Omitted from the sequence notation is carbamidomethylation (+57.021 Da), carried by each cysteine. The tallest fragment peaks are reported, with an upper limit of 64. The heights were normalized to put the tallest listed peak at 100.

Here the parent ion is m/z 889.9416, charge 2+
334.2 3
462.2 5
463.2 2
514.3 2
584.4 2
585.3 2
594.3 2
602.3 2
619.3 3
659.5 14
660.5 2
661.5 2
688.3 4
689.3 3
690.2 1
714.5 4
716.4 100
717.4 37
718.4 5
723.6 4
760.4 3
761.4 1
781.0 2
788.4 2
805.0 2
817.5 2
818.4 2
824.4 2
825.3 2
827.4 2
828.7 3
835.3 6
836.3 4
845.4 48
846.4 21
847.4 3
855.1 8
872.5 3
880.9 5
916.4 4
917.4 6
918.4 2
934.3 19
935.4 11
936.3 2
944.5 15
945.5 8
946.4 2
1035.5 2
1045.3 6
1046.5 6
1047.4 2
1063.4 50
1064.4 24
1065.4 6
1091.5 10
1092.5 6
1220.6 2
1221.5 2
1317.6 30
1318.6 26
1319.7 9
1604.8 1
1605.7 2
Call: AFDQPEFVEPPSFLR [0.99]
PTMs: none; Cleavages seen: 10 of 14; Precursor neutral mass: 1777.869 Da
Explained peaks:
716.4 → y6
1063.4 → b9
845.4 → y7
717.4 → y6 isotope
1317.6 → y11
1318.6 → y11 isotope
1064.4 → b9 isotope
846.4 → y7 isotope
934.3 → b8
944.5 → y8
659.5 → y11^2+
935.4 → b8 isotope
1091.5 → y9
945.5 → y8 isotope
1045.3 → b9-H2O
917.4 → b8-NH3
1092.5 → y9 isotope
835.3 → b7
462.2 → b4
880.9 → precursor-H2O^2+
714.5 → y12-H2O^2+
836.3 → b7 isotope
688.3 → b6
916.4 → b8-H2O
723.6 → y12^2+
334.2 → b3
619.3 → y5
781.0 → y13^2+
918.4 → b8-NH3 isotope
1220.6 → y10
818.4 → b7-NH3
463.2 → b4 isotope
1221.5 → y10 isotope
827.4 → y7-H2O
1605.7 → b14 isotope
1604.8 → b14

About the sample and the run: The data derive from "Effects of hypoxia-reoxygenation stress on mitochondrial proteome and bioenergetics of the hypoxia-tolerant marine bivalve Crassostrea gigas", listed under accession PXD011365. The specimen is from Magallana gigas. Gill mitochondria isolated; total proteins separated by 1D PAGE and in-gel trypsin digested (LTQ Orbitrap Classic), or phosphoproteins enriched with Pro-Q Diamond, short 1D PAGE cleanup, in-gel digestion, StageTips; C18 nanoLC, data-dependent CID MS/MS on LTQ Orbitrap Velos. The sample: material: gill mitochondria; extract: phosphoprotein-enriched mitochondrial proteins. Enzymatic digestion was performed using trypsin. MS2 resolution: low (0.5 m/z tolerance).